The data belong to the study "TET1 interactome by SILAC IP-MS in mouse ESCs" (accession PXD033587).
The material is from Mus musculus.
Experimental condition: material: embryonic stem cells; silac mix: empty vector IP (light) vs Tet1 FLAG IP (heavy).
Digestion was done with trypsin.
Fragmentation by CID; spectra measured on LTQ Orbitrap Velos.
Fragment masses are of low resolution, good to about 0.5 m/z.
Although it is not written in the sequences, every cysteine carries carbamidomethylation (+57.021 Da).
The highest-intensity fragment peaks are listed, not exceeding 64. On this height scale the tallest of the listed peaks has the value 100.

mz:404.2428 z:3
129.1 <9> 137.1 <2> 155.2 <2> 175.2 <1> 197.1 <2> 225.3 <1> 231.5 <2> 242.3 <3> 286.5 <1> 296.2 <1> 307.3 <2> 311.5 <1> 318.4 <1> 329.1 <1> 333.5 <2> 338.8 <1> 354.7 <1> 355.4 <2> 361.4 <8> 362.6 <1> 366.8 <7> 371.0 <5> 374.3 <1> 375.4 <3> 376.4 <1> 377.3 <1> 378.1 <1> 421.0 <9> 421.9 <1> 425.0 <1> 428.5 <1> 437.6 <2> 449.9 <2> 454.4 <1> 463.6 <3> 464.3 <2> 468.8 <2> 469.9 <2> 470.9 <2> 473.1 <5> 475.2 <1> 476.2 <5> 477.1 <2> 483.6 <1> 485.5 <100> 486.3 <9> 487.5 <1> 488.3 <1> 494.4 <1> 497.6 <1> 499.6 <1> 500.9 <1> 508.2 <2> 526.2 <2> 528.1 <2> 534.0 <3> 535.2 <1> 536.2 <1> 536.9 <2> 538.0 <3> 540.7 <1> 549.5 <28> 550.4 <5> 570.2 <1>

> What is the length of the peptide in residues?
10 amino acid residues.

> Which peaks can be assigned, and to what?
* 485.5 = b8^2
* 421.0 = b7^2
* 371.0 = y3

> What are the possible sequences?
K(+8)K(+8)TPQQLESK(+8)
Match confidence: fairly high

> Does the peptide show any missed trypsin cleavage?
No site was missed.

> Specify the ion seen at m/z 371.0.
The m/z 371.0 peak is y3, meaning the last 3 residues (ESK), charge 1+.